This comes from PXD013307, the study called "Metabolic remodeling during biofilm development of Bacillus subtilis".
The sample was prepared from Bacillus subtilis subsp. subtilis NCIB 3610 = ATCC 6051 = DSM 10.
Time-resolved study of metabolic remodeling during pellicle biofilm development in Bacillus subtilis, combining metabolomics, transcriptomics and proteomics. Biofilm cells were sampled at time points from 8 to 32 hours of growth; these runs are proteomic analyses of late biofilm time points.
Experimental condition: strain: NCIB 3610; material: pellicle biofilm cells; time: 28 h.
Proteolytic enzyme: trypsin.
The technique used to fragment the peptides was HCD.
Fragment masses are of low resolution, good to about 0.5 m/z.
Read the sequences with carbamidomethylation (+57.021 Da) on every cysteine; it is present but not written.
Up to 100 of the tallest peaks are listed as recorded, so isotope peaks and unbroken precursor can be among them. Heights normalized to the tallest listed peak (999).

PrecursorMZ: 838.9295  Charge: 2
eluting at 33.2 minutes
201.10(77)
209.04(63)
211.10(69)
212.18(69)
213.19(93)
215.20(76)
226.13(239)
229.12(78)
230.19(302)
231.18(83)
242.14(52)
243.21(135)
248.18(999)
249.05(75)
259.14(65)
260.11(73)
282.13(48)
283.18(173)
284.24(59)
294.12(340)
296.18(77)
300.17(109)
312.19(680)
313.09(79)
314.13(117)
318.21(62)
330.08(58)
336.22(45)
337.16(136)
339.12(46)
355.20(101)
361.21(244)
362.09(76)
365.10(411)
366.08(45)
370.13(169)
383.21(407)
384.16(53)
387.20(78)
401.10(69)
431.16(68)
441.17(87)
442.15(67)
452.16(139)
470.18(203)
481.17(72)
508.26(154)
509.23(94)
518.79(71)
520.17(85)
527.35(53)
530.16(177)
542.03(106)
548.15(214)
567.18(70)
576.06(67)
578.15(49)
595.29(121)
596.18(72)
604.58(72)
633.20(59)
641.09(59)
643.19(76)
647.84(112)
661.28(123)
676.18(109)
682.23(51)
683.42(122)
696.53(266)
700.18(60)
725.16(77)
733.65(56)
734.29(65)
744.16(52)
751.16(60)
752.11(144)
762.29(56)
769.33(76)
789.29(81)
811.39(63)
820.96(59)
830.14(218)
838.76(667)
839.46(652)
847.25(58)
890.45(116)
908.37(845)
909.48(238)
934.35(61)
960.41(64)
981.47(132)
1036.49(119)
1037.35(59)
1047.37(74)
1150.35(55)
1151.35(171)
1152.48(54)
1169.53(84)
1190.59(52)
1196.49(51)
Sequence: [-17.0265]-QVTASGNKPDTSFITK - possible; or [-17.0265]-QVTASGNKPDTSFLTK - possible
Neutral mass: 1675.844 Da
Labelled peaks for the first candidate: 211.10 b2, 230.19 y2-H2O, 248.18 y2, 294.12 b3-H2O, 312.19 b3, 355.20 a4, 361.21 y3, 362.09 y3 isotope, 365.10 b4-H2O, 383.21 b4, 384.16 b4 isotope, 452.16 b5-H2O, 470.18 b5, 508.26 y4, 518.79 y9^2+, 527.35 b6, 595.29 y5, 647.84 y12^2+, 683.42 y13^2+, 696.53 y6, 769.33 b8, 811.39 y7, 830.14 parent-H2O^2+, 890.45 y8-H2O, 908.37 y8, 909.48 y8 isotope, 981.47 b10, 1036.49 y9, 1037.35 y9 isotope, 1169.53 b12, 1190.59 y11-NH3